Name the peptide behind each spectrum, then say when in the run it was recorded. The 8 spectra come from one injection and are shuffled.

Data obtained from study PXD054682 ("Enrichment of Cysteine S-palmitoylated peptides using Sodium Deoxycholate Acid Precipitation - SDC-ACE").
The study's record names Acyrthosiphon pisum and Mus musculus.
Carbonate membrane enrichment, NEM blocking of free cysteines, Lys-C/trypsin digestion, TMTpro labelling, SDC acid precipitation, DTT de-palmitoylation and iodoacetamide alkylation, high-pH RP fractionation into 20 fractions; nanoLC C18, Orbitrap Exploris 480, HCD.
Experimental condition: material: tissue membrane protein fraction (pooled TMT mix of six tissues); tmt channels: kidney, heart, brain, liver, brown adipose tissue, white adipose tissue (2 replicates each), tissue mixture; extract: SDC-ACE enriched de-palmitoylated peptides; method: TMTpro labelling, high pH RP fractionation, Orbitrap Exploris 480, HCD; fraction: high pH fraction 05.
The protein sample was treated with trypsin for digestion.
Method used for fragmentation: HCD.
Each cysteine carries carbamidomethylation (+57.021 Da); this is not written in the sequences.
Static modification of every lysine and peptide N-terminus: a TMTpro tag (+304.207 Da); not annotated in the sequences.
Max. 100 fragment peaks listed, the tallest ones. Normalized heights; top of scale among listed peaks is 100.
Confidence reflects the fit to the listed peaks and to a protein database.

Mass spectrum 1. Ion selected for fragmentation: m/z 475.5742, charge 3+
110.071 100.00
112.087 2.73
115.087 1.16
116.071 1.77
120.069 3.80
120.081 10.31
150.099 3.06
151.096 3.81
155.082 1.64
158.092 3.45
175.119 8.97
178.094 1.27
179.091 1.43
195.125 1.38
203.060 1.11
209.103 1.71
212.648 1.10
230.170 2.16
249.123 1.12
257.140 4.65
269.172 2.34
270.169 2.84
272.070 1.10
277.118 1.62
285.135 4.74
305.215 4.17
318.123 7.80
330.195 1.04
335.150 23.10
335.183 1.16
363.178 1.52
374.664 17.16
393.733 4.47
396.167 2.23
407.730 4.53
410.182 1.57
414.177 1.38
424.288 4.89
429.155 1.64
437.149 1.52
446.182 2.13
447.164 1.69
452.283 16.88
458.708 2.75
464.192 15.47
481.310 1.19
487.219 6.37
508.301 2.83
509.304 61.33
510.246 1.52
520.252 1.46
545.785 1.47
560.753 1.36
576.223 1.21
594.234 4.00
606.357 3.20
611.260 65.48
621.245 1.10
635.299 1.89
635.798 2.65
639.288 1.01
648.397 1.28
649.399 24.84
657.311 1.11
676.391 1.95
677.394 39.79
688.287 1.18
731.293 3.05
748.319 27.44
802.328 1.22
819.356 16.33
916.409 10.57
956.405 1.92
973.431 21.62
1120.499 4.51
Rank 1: FGPAHFECR (prob. 0.99)
Explained peaks:
* 110.071 = immonium H
* 112.087 = immonium R-NH3
* 120.081 = immonium F
* 155.082 = GP internal
* 158.092 = y1-NH3
* 175.119 = y1
* 209.103 = AH internal
* 249.123 = FE-CO internal
* 257.140 = HF-CO internal
* 277.118 = FE internal
* 285.135 = HF internal
* 305.215 = intact tag
* 318.123 = y2-NH3
* 335.150 = y2
* 363.178 = GPAH internal
* 374.664 = y5++
* 396.167 = HFE-H2O internal
* 407.730 = b5++
* 410.182 = y6++
* 414.177 = HFE internal
* 424.288 = a1
* 437.149 = FEC internal
* 446.182 = y3-H2O
* 447.164 = y3-NH3
* 452.283 = b1
* 458.708 = y7++
* 464.192 = y3
* 481.310 = a2
* 487.219 = y8++
* 509.304 = b2
* 545.785 = b7++
* 594.234 = y4-NH3
* 606.357 = b3
* 611.260 = y4
* 649.399 = a4
* 677.394 = b4
* 731.293 = y5-NH3
* 748.319 = y5
* 802.328 = y6-NH3
* 819.356 = y6
* 916.409 = y7
* 956.405 = y8-NH3
* 973.431 = y8
Elution time: 54.1 minutes

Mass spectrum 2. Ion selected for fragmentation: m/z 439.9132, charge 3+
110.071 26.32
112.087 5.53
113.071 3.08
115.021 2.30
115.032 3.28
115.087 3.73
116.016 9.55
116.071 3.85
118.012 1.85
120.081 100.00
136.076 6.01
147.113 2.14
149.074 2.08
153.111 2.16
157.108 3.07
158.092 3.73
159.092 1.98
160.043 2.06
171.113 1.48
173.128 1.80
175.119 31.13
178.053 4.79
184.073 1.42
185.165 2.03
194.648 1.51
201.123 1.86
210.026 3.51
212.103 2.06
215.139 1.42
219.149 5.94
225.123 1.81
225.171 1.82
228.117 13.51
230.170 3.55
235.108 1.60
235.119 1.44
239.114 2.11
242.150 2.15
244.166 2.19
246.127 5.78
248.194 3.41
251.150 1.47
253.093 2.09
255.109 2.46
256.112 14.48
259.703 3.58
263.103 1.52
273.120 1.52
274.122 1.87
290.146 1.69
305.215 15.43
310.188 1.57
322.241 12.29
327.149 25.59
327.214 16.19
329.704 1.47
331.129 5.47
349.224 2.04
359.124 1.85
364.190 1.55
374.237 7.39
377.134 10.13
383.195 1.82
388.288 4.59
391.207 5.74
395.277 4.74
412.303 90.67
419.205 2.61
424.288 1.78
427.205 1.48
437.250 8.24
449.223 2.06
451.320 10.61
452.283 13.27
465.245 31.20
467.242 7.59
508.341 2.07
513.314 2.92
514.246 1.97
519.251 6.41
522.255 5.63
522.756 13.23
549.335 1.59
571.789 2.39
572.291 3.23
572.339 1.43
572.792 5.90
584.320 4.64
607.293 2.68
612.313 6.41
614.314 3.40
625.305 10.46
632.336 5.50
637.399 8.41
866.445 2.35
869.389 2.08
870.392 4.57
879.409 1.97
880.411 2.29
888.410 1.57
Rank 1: FPHLSQER (prob. 0.90)
Explained peaks:
* 110.071 = immonium H
* 112.087 = immonium R-NH3
* 120.081 = immonium F
* 157.108 = y1-H2O
* 158.092 = y1-NH3
* 175.119 = y1
* 305.215 = intact tag
* 424.288 = a1
* 452.283 = b1
* 519.251 = y4
* 549.335 = b2
* 632.336 = y5
* 866.445 = y7
Elution time: 53.2 minutes

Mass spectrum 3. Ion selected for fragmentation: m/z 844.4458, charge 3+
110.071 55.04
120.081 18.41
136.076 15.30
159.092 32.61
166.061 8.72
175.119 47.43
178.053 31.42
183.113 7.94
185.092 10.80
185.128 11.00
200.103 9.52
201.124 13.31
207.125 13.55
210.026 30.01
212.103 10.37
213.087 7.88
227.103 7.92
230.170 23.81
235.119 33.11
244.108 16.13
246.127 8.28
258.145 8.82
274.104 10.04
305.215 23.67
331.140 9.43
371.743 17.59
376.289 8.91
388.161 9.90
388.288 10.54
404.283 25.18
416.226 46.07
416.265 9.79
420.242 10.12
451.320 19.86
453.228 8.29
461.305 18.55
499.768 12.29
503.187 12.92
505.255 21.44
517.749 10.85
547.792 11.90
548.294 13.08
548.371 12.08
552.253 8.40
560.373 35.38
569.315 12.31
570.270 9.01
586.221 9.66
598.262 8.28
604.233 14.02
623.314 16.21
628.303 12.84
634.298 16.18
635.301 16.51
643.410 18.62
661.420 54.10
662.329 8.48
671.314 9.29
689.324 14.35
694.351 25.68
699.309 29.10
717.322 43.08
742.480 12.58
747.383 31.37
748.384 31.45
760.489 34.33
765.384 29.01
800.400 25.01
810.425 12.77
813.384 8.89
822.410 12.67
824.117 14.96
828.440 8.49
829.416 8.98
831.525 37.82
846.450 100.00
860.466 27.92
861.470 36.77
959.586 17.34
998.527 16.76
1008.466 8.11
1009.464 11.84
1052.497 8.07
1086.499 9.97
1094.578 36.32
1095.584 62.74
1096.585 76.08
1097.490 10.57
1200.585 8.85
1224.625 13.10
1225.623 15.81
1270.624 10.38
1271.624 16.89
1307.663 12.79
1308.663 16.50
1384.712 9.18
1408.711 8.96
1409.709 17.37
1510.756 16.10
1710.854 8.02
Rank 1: VGVTVAQTTM[Oxidation]EPHLLEACVR (prob. 0.99)
Explained peaks:
* 110.071 = immonium H
* 175.119 = y1
* 258.145 = GVT internal
* 305.215 = intact tag
* 376.289 = a1
* 404.283 = b1
* 461.305 = b2
* 505.255 = y4
* 547.792 = y9++
* 548.294 = y9++ 13C
* 560.373 = b3
* 634.298 = y5
* 643.410 = b4-H2O
* 661.420 = b4
* 742.480 = b5-H2O
* 747.383 = y6
* 760.489 = b5
* 831.525 = b6
* 860.466 = y7
* 959.586 = b7
* 1094.578 = y9
Elution time: 70.5 minutes

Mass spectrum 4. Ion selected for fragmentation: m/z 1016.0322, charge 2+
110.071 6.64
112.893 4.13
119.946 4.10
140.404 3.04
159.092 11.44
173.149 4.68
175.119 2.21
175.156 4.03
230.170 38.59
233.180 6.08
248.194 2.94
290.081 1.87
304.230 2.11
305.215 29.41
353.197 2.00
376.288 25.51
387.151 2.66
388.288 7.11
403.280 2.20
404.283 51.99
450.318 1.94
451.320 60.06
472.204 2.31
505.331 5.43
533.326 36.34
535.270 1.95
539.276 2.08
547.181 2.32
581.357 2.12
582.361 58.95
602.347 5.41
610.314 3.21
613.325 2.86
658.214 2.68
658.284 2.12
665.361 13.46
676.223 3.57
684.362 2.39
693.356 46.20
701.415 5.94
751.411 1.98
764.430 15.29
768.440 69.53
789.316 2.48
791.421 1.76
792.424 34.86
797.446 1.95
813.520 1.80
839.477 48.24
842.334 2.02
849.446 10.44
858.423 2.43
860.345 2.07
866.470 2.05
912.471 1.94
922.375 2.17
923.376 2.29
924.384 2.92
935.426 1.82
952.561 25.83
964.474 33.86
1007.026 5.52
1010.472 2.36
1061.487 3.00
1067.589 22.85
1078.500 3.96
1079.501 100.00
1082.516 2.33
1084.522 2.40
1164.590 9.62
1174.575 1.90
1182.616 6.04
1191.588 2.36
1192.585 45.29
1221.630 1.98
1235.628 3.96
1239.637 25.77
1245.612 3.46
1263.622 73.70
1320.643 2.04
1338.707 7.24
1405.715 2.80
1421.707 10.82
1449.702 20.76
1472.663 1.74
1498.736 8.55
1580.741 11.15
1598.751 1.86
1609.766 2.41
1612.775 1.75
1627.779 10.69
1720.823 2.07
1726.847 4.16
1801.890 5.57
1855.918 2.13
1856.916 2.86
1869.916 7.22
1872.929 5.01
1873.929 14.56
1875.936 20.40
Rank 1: VECVGDDIAWMK (prob. 0.99)
Explained peaks:
* 159.092 = immonium W
* 290.081 = EC internal
* 305.215 = intact tag
* 376.288 = a1
* 387.151 = VGDD internal
* 404.283 = b1
* 451.320 = y1
* 505.331 = a2
* 533.326 = b2
* 582.361 = y2
* 665.361 = a3
* 693.356 = b3
* 751.411 = y3-NH3
* 764.430 = a4
* 768.440 = y3
* 792.424 = b4
* 839.477 = y4
* 849.446 = b5
* 952.561 = y5
* 964.474 = b6
* 1007.026 = p-H2O++
* 1061.487 = b7-H2O
* 1067.589 = y6
* 1079.501 = b7
* 1164.590 = a8
* 1174.575 = b8-H2O
* 1182.616 = y7
* 1192.585 = b8
* 1221.630 = y8-H2O
* 1235.628 = a9
* 1239.637 = y8
* 1245.612 = b9-H2O
* 1263.622 = b9
* 1338.707 = y9
* 1421.707 = a10
* 1449.702 = b10
* 1498.736 = y10
* 1580.741 = b11
* 1609.766 = y11-H2O
* 1627.779 = y11
Elution time: 84.2 minutes

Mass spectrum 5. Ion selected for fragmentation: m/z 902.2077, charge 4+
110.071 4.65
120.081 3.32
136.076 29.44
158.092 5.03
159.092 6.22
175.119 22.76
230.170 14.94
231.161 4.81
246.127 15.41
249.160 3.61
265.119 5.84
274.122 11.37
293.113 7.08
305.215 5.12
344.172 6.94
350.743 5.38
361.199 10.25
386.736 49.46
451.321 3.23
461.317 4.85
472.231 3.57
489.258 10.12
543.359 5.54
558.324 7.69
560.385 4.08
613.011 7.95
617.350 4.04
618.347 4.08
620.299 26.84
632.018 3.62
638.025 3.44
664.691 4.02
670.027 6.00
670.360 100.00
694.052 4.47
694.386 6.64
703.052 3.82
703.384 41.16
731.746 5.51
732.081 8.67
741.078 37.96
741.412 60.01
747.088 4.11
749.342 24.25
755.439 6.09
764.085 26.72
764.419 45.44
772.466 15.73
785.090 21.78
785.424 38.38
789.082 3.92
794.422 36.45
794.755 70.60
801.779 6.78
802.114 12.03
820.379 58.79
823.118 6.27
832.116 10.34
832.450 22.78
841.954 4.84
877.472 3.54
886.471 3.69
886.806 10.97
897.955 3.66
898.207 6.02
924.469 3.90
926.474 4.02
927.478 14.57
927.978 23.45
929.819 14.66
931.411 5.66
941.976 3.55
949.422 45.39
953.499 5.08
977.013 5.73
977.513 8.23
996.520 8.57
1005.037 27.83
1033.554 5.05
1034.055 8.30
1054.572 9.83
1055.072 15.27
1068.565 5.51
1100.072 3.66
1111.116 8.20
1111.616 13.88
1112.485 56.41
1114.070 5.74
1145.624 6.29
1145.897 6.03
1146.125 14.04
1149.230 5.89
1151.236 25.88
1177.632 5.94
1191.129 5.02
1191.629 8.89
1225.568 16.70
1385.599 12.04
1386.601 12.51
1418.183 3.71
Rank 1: RVPDITECKEGDVLCIYEAEMQWR (prob. 0.99)
Explained peaks:
* 136.076 = immonium Y
* 158.092 = y1-NH3
* 159.092 = immonium W
* 175.119 = y1
* 231.161 = b1++
* 246.127 = LC-CO internal
* 265.119 = YE-CO internal
* 274.122 = LC internal
* 293.113 = YE internal
* 305.215 = intact tag
* 344.172 = y2-NH3
* 361.199 = y2
* 386.736 = b4++
* 461.317 = b1
* 472.231 = y3-NH3
* 489.258 = y3
* 543.359 = b2-NH3
* 558.324 = b7++
* 560.385 = b2
* 613.011 = b10+++
* 620.299 = y4
* 632.018 = b11+++
* 670.360 = b12+++
* 703.384 = b13+++
* 741.078 = b14+++
* 741.412 = b14+++ 13C
* 749.342 = y5
* 755.439 = b4-NH3
* 772.466 = b4
* 794.422 = b15+++
* 794.755 = b15+++ 13C
* 820.379 = y6
* 832.116 = b16+++
* 832.450 = b16+++ 13C
* 886.471 = b17+++
* 886.806 = b17+++ 13C
* 897.955 = p-NH3++++
* 898.207 = p-NH3++++ 13C
* 931.411 = y7-H2O
* 949.422 = y7
* 996.520 = b12-NH3++
* 1005.037 = b12++
* 1054.572 = b13++
* 1055.072 = b13++ 13C
* 1111.116 = b14++
* 1111.616 = b14++ 13C
* 1112.485 = y8
* 1191.129 = b15++
* 1191.629 = b15++ 13C
* 1225.568 = y9
* 1385.599 = y10
* 1386.601 = y10 13C
Elution time: 85.8 minutes

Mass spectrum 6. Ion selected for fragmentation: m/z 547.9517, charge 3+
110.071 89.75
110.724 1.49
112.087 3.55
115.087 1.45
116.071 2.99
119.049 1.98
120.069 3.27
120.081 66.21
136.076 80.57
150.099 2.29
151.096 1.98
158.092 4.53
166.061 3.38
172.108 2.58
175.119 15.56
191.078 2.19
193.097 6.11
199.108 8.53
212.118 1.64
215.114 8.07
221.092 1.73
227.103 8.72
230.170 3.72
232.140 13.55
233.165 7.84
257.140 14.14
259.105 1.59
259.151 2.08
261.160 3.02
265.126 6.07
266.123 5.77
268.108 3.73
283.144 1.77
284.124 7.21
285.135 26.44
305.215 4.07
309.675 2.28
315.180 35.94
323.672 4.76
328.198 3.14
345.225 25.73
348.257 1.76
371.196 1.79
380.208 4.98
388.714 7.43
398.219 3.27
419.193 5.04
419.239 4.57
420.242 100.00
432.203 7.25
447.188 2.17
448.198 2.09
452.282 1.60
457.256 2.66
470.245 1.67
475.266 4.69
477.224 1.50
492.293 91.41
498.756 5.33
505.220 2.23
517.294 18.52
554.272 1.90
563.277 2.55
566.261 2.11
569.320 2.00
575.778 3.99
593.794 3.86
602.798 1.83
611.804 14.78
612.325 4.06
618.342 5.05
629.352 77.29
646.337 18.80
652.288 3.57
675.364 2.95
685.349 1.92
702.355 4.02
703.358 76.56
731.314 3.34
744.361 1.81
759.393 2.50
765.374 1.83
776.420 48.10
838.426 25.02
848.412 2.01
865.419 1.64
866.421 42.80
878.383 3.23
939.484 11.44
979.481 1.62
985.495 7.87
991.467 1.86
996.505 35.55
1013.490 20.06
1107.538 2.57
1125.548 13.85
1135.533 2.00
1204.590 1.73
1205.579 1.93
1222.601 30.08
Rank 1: DPEGYFHFIGR (prob. 0.99)
Explained peaks:
* 110.071 = immonium H
* 112.087 = immonium R-NH3
* 120.081 = immonium F
* 136.076 = immonium Y
* 158.092 = y1-NH3
* 175.119 = y1
* 193.097 = GY-CO internal
* 199.108 = PE-CO internal
* 215.114 = y2-NH3
* 221.092 = GY internal
* 227.103 = PE internal
* 232.140 = y2
* 233.165 = FI-CO internal
* 257.140 = FH-CO internal
* 261.160 = FI internal
* 284.124 = PEG internal
* 285.135 = FH internal
* 305.215 = intact tag
* 315.180 = y5++
* 328.198 = y3-NH3
* 345.225 = y3
* 388.714 = y6++
* 398.219 = HFI internal
* 420.242 = b1
* 432.203 = FHF internal
* 447.188 = PEGY internal
* 448.198 = YFH internal
* 470.245 = y7++
* 475.266 = y4-NH3
* 492.293 = y4
* 498.756 = y8++
* 505.220 = GYFH internal
* 517.294 = b2
* 554.272 = y9-H2O++
* 563.277 = y9++
* 575.778 = b7++
* 602.798 = y10-H2O++
* 611.804 = y10++
* 612.325 = y5-NH3
* 618.342 = a3
* 629.352 = y5
* 646.337 = b3
* 675.364 = a4
* 685.349 = b4-H2O
* 703.358 = b4
* 731.314 = PEGYFH internal
* 759.393 = y6-NH3
* 776.420 = y6
* 838.426 = a5
* 848.412 = b5-H2O
* 866.421 = b5
* 939.484 = y7
* 979.481 = y8-NH3
* 985.495 = a6
* 996.505 = y8
* 1013.490 = b6
* 1107.538 = y9-H2O
* 1125.548 = y9
* 1204.590 = y10-H2O
* 1205.579 = y10-NH3
* 1222.601 = y10
Elution time: 75.0 minutes

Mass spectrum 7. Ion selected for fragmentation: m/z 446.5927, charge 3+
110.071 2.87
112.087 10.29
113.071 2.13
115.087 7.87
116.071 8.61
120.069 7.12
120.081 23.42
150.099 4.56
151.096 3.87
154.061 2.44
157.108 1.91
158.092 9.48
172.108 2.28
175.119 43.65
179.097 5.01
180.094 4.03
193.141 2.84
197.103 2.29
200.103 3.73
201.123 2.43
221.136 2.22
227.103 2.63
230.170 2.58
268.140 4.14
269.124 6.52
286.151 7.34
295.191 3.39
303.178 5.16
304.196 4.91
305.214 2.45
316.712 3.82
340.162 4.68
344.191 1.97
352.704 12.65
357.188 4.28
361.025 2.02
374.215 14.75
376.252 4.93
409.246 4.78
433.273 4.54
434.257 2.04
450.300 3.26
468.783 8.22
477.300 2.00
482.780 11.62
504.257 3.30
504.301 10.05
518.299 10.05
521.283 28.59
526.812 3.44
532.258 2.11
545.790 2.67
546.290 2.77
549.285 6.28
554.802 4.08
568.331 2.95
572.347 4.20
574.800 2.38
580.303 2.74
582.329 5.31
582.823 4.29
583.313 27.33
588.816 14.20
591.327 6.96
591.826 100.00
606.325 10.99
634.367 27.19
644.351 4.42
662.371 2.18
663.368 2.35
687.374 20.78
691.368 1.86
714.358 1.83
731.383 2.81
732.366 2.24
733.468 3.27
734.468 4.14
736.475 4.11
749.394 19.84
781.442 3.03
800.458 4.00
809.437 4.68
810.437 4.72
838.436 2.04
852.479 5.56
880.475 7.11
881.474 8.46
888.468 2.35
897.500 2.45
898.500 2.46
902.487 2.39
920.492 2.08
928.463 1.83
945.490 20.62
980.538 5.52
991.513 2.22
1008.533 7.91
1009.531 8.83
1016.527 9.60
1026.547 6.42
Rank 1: AGRDIFAQR (prob. 0.99)
Explained peaks:
* 112.087 = immonium R-NH3
* 120.081 = immonium F
* 157.108 = y1-H2O
* 158.092 = y1-NH3
* 172.108 = AQ-CO internal
* 175.119 = y1
* 179.097 = y3-NH3++
* 200.103 = AQ internal
* 286.151 = y2-NH3
* 295.191 = b3++
* 303.178 = y2
* 305.214 = intact tag
* 344.191 = b4-NH3++
* 352.704 = b4++
* 357.188 = y3-NH3
* 374.215 = y3
* 376.252 = b1
* 409.246 = b5++
* 433.273 = b2
* 482.780 = b6++
* 504.257 = y4-NH3
* 518.299 = b7++
* 521.283 = y4
* 572.347 = b3-NH3
* 582.329 = b8++
* 634.367 = y5
* 687.374 = b4-NH3
* 731.383 = y6-H2O
* 732.366 = y6-NH3
* 749.394 = y6
* 800.458 = b5-NH3
* 888.468 = y7-NH3
* 945.490 = y8-NH3
Elution time: 48.2 minutes

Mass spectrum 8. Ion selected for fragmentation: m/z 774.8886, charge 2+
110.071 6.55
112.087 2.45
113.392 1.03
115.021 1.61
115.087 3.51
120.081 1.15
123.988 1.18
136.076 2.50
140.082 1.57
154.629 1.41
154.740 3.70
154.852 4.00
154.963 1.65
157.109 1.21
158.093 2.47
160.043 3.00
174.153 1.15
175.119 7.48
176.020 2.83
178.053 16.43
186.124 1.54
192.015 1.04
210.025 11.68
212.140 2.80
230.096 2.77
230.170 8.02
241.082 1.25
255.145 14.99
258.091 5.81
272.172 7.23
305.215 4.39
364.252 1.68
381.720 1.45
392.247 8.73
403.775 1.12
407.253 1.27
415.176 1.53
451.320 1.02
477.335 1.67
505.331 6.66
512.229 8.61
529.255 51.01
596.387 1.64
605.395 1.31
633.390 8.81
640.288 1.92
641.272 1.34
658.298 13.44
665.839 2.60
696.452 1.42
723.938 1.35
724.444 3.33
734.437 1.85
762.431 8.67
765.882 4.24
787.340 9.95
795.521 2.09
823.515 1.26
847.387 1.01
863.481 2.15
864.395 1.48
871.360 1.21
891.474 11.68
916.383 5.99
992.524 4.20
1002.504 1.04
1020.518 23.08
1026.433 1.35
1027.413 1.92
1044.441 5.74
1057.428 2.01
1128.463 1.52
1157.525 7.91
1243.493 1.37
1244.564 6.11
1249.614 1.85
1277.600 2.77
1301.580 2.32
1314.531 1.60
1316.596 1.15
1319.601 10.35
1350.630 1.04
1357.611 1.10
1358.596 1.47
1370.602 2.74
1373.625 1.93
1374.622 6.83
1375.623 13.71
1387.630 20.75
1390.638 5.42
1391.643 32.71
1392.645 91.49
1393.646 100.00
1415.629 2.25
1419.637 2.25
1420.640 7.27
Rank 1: SLQEEEPCPR (prob. 0.99)
Explained peaks:
* 112.087 = immonium R-NH3
* 157.109 = y1-H2O
* 158.093 = y1-NH3
* 175.119 = y1
* 255.145 = y2-NH3
* 272.172 = y2
* 305.215 = intact tag
* 364.252 = a1
* 392.247 = b1
* 415.176 = y3-NH3
* 477.335 = a2
* 505.331 = b2
* 512.229 = y4-NH3
* 529.255 = y4
* 605.395 = a3
* 633.390 = b3
* 640.288 = y5-H2O
* 641.272 = y5-NH3
* 658.298 = y5
* 734.437 = a4
* 762.431 = b4
* 765.882 = p-H2O++
* 787.340 = y6
* 863.481 = a5
* 891.474 = b5
* 916.383 = y7
* 992.524 = a6
* 1002.504 = b6-H2O
* 1020.518 = b6
* 1026.433 = y8-H2O
* 1027.413 = y8-NH3
* 1044.441 = y8
* 1157.525 = y9
* 1249.614 = a8
* 1277.600 = b8
Elution time: 45.7 minutes